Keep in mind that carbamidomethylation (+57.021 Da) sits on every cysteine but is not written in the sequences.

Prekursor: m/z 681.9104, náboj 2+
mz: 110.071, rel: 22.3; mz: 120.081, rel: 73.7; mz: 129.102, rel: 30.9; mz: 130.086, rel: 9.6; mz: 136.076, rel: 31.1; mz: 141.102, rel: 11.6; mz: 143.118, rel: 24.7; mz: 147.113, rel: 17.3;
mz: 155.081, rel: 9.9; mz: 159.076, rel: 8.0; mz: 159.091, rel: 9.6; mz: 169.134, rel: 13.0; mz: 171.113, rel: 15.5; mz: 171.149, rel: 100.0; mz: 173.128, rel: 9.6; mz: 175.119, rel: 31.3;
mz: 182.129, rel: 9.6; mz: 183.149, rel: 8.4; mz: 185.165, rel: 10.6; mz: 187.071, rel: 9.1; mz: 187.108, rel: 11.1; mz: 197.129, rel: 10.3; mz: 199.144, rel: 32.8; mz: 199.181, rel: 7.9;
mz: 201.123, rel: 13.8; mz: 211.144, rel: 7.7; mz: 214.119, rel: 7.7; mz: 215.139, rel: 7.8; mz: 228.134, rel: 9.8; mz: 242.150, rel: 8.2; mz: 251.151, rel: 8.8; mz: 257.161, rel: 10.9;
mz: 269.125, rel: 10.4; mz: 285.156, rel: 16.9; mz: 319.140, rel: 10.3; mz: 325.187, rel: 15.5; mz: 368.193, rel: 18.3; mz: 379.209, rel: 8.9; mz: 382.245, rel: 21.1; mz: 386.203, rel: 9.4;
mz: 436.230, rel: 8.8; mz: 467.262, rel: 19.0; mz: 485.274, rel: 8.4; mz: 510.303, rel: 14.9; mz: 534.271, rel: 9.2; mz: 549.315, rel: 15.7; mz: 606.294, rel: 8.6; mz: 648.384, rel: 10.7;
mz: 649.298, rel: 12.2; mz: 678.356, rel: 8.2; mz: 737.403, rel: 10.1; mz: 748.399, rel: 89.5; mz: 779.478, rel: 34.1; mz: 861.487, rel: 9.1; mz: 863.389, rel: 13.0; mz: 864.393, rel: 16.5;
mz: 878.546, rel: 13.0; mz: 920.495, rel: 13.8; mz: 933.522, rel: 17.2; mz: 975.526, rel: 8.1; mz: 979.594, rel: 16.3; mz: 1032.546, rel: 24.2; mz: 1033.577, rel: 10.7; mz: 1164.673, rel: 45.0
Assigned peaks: 110.071 is imm H, 171.149 is a2, 199.144 is b2, 214.119 is int(VGG), 228.134 is int(GLG), 242.150 is int(LGA), 285.156 is int(VGGA), 379.209 is int(LGAH), 382.245 is y3, 467.262 is b6-H2O, 485.274 is b6, 510.303 is y5, 779.478 is y8, 878.546 is y9, 979.594 is y10, 1164.673 is y13
What it could be:
1. VVGGATVVGLGAHLI [0.90]
Monoisotopic mass: 1361.8031 Da
Precursor mass error: +2.3 ppm
Backbone bonds with an ion: 6 of 14
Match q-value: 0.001
Termini: one end was not made by the enzyme
Residues the ladder does not order: G3-A5, V8-L10, G11-A12, H13-I15

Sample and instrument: The protease used was trypsin. The fragmentation method was HCD, and the measurements were made on Orbitrap Exploris 480.